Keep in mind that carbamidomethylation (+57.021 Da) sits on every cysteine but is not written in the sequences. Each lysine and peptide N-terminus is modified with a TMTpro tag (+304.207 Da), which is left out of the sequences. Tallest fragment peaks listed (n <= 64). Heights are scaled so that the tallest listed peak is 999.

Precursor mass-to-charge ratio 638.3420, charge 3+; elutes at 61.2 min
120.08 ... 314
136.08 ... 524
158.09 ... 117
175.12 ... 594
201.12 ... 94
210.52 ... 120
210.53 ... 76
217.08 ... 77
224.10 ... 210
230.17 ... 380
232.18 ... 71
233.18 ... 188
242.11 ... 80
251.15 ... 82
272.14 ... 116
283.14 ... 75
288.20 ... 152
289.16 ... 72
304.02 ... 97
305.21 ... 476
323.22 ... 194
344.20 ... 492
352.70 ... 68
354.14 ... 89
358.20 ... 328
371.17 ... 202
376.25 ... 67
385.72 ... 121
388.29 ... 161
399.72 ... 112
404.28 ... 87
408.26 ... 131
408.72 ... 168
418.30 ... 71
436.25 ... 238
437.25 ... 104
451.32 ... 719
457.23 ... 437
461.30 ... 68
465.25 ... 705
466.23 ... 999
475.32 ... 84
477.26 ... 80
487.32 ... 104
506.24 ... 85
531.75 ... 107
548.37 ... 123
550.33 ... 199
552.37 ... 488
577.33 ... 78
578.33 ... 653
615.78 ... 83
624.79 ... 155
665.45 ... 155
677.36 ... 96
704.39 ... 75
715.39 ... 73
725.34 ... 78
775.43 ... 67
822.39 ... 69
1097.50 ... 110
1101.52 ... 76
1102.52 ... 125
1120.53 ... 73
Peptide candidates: {"CLHTDMADITK": "99%"}
Intensity explained: 49% | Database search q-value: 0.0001 | Order not shown by the fragments: A7-D8
Identified fragments:
TD internal: 217.08
LH internal: 251.15
tag ion: 305.21
HTD internal: 354.14
b3++: 358.20
b4-H2O++: 399.72
b4++: 408.72
a1: 437.25
y1: 451.32
b5-H2O++: 457.23
b1: 465.25
b5++: 466.23
b6++: 531.75
a2: 550.33
y2: 552.37
b2: 578.33
b8-H2O++: 615.78
b8++: 624.79
y3: 665.45
b3: 715.39

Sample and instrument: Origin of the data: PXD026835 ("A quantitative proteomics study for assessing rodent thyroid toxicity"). The sample material stems from Rattus norvegicus. Conditions of this sample: strain: Wistar (RjHan:WI), male; material: liver; fraction: 2. Cleavage enzyme: trypsin. The mass spectrometer used was Q Exactive HF, with HCD as the fragmentation method.